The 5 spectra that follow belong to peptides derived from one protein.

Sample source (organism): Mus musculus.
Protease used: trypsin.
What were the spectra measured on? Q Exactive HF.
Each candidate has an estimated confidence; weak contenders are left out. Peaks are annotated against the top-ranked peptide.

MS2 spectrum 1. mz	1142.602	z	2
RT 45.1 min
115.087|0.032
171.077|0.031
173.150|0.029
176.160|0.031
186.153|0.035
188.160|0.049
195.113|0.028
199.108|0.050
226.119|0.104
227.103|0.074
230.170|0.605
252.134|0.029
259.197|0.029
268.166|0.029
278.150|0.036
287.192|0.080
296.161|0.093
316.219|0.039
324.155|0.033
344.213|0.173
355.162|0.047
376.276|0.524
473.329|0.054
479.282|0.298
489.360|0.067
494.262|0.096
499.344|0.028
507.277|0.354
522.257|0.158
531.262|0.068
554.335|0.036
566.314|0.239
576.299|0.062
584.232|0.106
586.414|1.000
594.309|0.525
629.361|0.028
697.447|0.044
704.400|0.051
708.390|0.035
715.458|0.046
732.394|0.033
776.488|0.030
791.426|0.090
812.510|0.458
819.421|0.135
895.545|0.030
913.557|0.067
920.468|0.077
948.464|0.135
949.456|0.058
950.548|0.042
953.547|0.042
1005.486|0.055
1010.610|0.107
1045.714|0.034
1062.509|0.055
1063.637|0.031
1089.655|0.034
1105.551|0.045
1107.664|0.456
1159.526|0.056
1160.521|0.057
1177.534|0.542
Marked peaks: y1 (376.28); y2 (489.36); y3 (586.41); y4 (715.46); y5 (812.51); y6 (913.56); y7 (1010.61); y8 (1107.66); b1 (287.19); b2 (344.21); b3 (507.28); b4 (594.31); b6 (819.42); b7 (948.46); b8 (1005.49); b9 (1062.51); b10 (1177.53); y4-18 (697.45); y6-18 (895.55); y8-18 (1089.66); b4-18 (576.30); b10-18 (1159.53); a1 (259.20); a2 (316.22); a3 (479.28); a4 (566.31); a6 (791.43); a7 (920.47); internal-PP (195.11); internal-PT (199.11); internal-PQ (226.12); internal-PE (227.10); internal-PPT-18 (278.15); internal-PPT (296.16); internal-PEP (324.16); internal-PQE (355.16); internal-PPTPE (522.26); internal-PQEGGD (584.23); cleaved tag (230.17); b10-18 iso1 (1160.52)
Top hit: [TMT6plex]-GGYSPQEGGDPPTPEPLK[TMT6plex]
Certainty: very high

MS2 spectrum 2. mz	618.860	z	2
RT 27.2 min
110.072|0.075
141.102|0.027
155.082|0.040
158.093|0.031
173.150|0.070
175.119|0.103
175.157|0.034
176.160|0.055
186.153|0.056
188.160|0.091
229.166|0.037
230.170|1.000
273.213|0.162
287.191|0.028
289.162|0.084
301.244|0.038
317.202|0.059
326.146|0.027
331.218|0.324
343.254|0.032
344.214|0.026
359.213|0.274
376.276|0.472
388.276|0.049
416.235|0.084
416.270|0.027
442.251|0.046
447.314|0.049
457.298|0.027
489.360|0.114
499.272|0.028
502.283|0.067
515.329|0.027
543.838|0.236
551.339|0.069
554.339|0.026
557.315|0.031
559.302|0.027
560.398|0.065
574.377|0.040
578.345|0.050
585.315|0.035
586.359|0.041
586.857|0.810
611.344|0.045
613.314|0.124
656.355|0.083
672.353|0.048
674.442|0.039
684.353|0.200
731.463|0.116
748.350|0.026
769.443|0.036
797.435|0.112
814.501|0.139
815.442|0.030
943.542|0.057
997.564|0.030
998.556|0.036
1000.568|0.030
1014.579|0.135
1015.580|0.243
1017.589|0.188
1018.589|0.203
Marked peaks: y1 (376.28); y2 (489.36); y3 (560.40); y4 (674.44); y5 (731.46); b1 (359.21); b5 (748.35); y6-64 (814.50); b2-64 (442.25); b3-64 (499.27); b4-64 (613.31); b5-64 (684.35); b6-64 (797.44); a1 (331.22); prec-64^2 (586.86); cleaved tag (230.17)
Top hit: [TMT6plex]-EM[Oxidation]GNAIK[TMT6plex]
Certainty: very high

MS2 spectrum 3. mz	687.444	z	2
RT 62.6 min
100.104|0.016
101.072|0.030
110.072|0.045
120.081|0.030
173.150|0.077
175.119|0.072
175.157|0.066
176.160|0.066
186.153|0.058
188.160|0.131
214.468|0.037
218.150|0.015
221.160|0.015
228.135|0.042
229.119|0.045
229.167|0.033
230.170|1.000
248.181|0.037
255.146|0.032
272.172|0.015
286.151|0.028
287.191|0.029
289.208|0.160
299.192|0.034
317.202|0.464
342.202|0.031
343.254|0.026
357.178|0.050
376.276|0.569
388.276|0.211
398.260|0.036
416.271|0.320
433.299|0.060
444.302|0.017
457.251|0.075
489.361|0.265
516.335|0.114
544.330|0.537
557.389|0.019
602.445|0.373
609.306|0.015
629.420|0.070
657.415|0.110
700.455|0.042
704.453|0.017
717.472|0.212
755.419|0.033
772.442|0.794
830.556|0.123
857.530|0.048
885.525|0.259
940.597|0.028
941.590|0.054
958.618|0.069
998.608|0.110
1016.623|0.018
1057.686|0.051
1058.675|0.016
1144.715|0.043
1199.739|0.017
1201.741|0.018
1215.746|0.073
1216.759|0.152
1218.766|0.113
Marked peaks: y1 (376.28); y2 (489.36); y3 (602.45); y4 (717.47); y5 (830.56); y6 (958.62); y7 (1057.69); b1 (317.20); b2 (416.27); b3 (544.33); b4 (657.42); b5 (772.44); b6 (885.53); b7 (998.61); y6-18 (940.60); y6-17 (941.59); b2-18 (398.26); b5-17 (755.42); a1 (289.21); a2 (388.28); a3 (516.34); a4 (629.42); a6 (857.53); internal-VQ (228.14); internal-ID (229.12); internal-IDL (342.20); internal-QID (357.18); immonium Q (101.07); cleaved tag (230.17)
Top hit: [TMT6plex]-SVQIDLLK[TMT6plex]
Certainty: very high

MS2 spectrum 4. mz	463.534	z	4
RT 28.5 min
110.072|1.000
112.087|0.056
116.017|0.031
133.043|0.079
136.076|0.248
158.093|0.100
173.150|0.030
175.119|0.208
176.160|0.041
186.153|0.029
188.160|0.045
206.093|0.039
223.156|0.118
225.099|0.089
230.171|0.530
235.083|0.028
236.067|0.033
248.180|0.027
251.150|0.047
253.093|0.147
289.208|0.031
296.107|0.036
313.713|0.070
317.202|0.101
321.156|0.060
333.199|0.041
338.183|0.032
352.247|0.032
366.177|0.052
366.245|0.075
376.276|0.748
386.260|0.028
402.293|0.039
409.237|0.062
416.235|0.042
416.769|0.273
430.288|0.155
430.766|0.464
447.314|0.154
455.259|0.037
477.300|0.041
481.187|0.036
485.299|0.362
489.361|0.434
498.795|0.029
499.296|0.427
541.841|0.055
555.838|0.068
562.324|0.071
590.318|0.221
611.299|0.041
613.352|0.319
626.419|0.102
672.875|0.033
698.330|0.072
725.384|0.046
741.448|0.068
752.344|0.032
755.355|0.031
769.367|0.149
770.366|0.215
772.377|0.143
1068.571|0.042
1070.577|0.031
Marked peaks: y1 (376.28); y2 (489.36); y3 (626.42); y3^2 (313.71); y4 (741.45); b1 (317.20); b3^2 (366.25); b4^2 (430.77); b5^2 (499.30); b5^3 (333.20); b6^2 (555.84); b7^2 (613.35); b7^3 (409.24); b8-18^2 (672.88); a1 (289.21); internal-HI-28 (223.16); internal-DH-28 (225.10); internal-HI (251.15); internal-DH (253.09); internal-HID (366.18); immonium H (110.07); cleaved tag (230.17)
Top hit: [TMT6plex]-SGK[TMT6plex]EHIDHIK[TMT6plex]
Certainty: very high

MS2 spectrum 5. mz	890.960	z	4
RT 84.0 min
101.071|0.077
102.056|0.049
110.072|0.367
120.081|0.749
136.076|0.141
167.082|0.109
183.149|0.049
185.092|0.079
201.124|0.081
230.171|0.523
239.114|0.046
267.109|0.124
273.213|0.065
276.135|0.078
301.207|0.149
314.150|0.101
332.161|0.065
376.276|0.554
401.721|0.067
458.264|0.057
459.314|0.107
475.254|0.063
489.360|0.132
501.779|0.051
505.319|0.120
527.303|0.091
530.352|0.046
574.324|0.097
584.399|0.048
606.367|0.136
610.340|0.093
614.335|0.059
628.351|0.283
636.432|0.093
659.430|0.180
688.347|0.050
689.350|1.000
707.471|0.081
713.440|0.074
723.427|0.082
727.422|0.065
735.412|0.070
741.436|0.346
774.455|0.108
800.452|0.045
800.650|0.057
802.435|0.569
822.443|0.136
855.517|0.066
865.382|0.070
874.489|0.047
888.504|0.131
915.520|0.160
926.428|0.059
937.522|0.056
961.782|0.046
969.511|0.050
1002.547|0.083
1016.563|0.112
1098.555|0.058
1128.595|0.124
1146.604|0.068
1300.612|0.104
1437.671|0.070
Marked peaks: y1 (376.28); y2 (505.32); y3 (606.37); y4 (735.41); y5 (822.44); y6 (969.51); y7 (1098.56); y9 (1300.61); y10 (1437.67); b3 (475.25); b4 (574.32); b5 (689.35); b6 (802.44); b7 (915.52); b8 (1002.55); b10 (1146.60); b10-18 (1128.60); internal-IS (201.12); internal-HE-28 (239.11); internal-HE (267.11); immonium E (102.06); immonium H (110.07); immonium F (120.08); cleaved tag (230.17)
Top hit: [TMT6plex]-GMGVDIISGSLALGPIHEFHSDEFSETEK[TMT6plex]
Certainty: very high

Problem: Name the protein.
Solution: Caveolae-associated protein 4 (Cavin4, A2AMM0).

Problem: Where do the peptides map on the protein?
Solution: EMGNAIK (60-66), SVQIDLLK (67-74), SGKEHIDHIK (189-198), GMGVDIISGSLALGPIHEFHSDEFSETEK (289-317), GGYSPQEGGDPPTPEPLK (322-339).

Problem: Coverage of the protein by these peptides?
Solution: Of 362 residues, they cover 72 (20%).